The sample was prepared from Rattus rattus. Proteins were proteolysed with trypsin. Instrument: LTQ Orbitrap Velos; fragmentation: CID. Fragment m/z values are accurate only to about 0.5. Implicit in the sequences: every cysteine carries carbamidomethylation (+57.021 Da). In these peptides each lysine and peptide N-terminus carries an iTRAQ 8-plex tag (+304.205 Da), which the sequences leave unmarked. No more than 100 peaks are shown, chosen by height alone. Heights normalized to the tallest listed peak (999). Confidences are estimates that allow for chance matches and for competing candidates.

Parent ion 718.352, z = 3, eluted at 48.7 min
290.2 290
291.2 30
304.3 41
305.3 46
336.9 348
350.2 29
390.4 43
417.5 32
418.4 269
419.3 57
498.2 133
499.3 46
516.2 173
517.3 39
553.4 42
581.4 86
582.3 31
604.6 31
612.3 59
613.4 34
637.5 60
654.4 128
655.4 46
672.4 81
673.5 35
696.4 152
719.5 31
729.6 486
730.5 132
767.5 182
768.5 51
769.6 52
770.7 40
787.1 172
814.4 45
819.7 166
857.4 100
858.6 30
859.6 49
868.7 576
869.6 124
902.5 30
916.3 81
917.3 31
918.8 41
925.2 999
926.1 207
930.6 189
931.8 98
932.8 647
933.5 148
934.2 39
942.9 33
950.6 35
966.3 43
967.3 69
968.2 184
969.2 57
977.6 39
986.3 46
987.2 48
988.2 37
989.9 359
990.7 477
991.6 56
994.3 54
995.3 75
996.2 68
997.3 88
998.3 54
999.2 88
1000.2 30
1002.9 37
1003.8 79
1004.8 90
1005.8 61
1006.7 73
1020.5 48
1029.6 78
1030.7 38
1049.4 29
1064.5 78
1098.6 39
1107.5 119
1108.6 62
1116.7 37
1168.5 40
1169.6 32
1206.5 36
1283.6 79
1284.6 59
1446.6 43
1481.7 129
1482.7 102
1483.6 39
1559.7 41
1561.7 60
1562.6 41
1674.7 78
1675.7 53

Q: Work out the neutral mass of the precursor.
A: Using (m/z − 1.00728) × 3, the mass is 2152.034 Da.

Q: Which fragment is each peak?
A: 290.2 = y2+ +DR; 516.2 = y4+ +PE; 672.4 = y5+ +R; 336.9 = y5++; 612.3 = y10++; 729.6 = y12++ +AY; 787.1 = y13++ +D; 868.7 = y14++ +Y; 418.4 = b1+ +L; 581.4 = b2+ +Y; 696.4 = b3+ +D; 767.5 = b4+ +A; 930.6 = b5+ +Y; 1029.6 = b6+ +V; 1116.7 = b7+ +S; 1481.7 = b10+ +YSD; 819.7 = b11++ +R; 932.8 = b13++ +PE; 989.9 = b14++ +D; 498.2 = y4-H2O+; 654.4 = y5-H2O+; 857.4 = y7-NH3+; 1107.5 = y9-NH3+; 1206.5 = y10-NH3+; 1098.6 = b7-H2O+; 390.4 = a1+; 553.4 = a2+; 517.3 = y4+ M+1; 582.3 = b2+ M+1; 673.5 = y5+ M+1; 768.5 = b4+ M+1; 858.6 = y7-NH3+ M+1; 1030.7 = b6+ M+1; 1108.6 = y9-NH3+ M+1; 1482.7 = b10+ M+1

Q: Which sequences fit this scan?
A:
* LYDAYVSYSDRPEDR - 99%

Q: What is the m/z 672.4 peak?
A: The m/z 672.4 peak is y5+, meaning the last 5 residues (RPEDR), charge 1+.